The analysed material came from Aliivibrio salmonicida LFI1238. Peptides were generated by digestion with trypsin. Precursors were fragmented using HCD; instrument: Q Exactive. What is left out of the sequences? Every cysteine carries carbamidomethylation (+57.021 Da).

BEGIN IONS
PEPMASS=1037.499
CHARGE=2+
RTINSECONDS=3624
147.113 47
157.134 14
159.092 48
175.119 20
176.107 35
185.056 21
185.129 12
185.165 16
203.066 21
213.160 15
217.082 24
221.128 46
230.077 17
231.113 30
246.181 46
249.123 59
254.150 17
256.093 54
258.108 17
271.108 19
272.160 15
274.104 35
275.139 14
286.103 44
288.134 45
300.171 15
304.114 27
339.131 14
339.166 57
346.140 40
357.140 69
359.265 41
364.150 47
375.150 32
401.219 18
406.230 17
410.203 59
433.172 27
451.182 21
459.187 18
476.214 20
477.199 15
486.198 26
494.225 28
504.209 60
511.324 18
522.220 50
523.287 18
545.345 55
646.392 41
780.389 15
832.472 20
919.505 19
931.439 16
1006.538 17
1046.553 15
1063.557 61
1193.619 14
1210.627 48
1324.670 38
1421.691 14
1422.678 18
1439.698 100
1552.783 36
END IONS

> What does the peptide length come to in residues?
It contains 18 residues.

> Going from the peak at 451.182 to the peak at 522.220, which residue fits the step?
The distance between the peaks is 71.038, which fits the residue mass of alanine (A), 71.037.

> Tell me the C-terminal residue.
Lysine, i.e. K.

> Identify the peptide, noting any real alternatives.
FTDSAIN(deam)NFGSSWTWLVK (0.95)

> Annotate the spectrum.
1439.698 → y12
1063.557 → y9
504.209 → b5-H2O
249.123 → b2
545.345 → y4
256.093 → int DSA-H2O
522.220 → b5
1210.627 → y10
159.092 → immonium W
147.113 → y1
364.150 → b3
221.128 → a2
246.181 → y2
288.134 → int WT
286.103 → int TDS-H2O
359.265 → y3
646.392 → y5
346.140 → b3-H2O
1324.670 → y11
1552.783 → y13
274.104 → int DSA
375.150 → int TDSA
231.113 → b2-H2O
494.225 → a5
433.172 → b4-H2O
304.114 → int TDS
217.082 → int TD
451.182 → b4
203.066 → int DS
185.056 → int DS-H2O
832.472 → y6
919.505 → y7
401.219 → int TWL
1422.678 → y12-NH3
230.077 → int N(deam)N
1006.538 → y8
254.150 → int SAI-H2O
185.165 → int LV-CO
300.171 → int WL
213.160 → int LV
272.160 → int SAI
1421.691 → y12-H2O
157.134 → int AI-CO
185.129 → int AI

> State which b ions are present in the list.
b2, b3, b4 and b5.